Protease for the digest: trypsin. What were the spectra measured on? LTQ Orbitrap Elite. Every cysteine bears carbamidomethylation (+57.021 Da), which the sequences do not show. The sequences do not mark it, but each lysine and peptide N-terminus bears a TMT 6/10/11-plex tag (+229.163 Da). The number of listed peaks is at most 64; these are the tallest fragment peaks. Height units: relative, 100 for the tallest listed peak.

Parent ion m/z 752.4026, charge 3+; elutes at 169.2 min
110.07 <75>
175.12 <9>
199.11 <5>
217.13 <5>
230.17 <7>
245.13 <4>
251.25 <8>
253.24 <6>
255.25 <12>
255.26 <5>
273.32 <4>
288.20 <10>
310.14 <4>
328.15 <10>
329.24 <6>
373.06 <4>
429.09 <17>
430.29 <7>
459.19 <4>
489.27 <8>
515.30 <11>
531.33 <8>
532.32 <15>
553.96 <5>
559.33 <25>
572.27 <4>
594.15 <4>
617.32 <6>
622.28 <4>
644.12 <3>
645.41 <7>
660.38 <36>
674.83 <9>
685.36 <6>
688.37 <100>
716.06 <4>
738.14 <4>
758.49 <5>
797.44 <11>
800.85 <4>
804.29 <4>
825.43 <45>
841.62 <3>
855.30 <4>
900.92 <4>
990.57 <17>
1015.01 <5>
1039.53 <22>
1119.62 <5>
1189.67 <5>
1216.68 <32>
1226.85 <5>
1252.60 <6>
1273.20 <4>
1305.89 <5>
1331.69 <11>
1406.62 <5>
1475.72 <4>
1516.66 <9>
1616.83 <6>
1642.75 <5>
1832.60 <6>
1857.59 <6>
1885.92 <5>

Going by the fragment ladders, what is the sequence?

The precursor, m/z 752.4026 with charge state 3+, has neutral mass 2254.186 Da.

y ions: C-terminus first, starting mass water plus a proton (19.018):
y1 175.12: +156.10 = R
y2 288.20: +113.08 = L/I
y4 532.32: +244.12 = possibly F + P, or L/I + M
y5 645.41: +113.09 = L/I
y6 758.49: +113.08 = L/I
y8 990.57: +232.08 = possibly M + T
y9 1119.62: +129.05 = E
y10 1216.68: +97.06 = P
Subtract the last y ion from the whole peptide (MH+): 1038.51 = residues not identified by this step

Beginning at a proton (1.007), read the b ions from the N-terminus:
b1 329.24: +328.23 = V with the terminal +229.16
b2 430.29: +101.05 = T
b3 559.33: +129.04 = E
b4 688.37: +129.04 = E
b5 825.43: +137.06 = H
b7 1039.53: +214.10 = possibly D + V

Partial sequence: VTEEH<214.10>PE<232.08>LL<244.12>LR. Each L may be isoleucine.

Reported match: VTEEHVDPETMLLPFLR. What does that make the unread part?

VD accounts for the 214.10 gap (calc. 214.095).
TM accounts for the 232.08 gap (calc. 232.088).
PF accounts for the 244.12 gap (calc. 244.121).
Total: 2254.187 Da calculated, 2254.186 Da from the precursor.

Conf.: 99%
Assignments: 110.07 -> immonium H | 175.12 -> y1 | 217.13 -> int PF-CO | 230.17 -> cleaved tag | 245.13 -> int PF | 288.20 -> y2 | 310.14 -> int PET-H2O | 328.15 -> int PET | 329.24 -> b1 | 430.29 -> b2 | 459.19 -> int PETM | 515.30 -> y4-NH3 | 531.33 -> a3 | 532.32 -> y4 | 559.33 -> b3 | 572.27 -> int PETML | 645.41 -> y5 | 660.38 -> a4 | 674.83 -> b10-H2O++ | 685.36 -> int PETMLL | 688.37 -> b4 | 758.49 -> y6 | 797.44 -> a5 | 825.43 -> b5 | 990.57 -> y8 | 1039.53 -> b7 | 1119.62 -> y9 | 1216.68 -> y10